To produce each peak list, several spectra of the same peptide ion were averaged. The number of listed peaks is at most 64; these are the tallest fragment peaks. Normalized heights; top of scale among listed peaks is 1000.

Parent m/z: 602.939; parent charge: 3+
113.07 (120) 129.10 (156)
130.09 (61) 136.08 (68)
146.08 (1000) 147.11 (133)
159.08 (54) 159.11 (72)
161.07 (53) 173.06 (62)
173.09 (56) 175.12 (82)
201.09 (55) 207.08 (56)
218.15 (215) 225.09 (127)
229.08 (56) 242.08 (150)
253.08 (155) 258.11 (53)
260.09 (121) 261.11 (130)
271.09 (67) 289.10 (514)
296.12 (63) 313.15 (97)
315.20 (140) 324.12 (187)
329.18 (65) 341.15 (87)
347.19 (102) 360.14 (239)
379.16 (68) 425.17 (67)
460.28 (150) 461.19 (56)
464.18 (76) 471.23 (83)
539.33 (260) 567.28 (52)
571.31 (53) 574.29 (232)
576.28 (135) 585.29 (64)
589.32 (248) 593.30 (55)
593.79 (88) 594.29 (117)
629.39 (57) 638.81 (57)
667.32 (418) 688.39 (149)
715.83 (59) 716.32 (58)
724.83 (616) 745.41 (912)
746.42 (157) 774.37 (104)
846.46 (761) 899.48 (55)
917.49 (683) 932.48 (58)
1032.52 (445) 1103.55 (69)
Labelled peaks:
y1 +R: 175.12
y6: 629.39
y6++: 315.20
y11++: 574.29
y12++ +E: 638.81
y13++ +G: 667.32
y14++ +D: 724.83
y15++ +V: 774.37
b2 +N(+0.98)G: 173.06
b3 +S: 260.09
y14-H2O++: 715.83
y14-NH3++: 716.32
b3-H2O: 242.08
b4-H2O: 341.15
Potential peptides:
1) N(+0.98)GSVDGEGMTNN(+0.98)GRGALR (85%)
PTMs: deamidation on N1 and deamidation on N12; Chemical formula: C69H115N25O30S; Bond coverage: 8 of 17; Stretches of unproven order: N1-G2, G8-N12, G13-L17

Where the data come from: Species sampled: Escherichia coli. Fragmentation was carried out by HCD.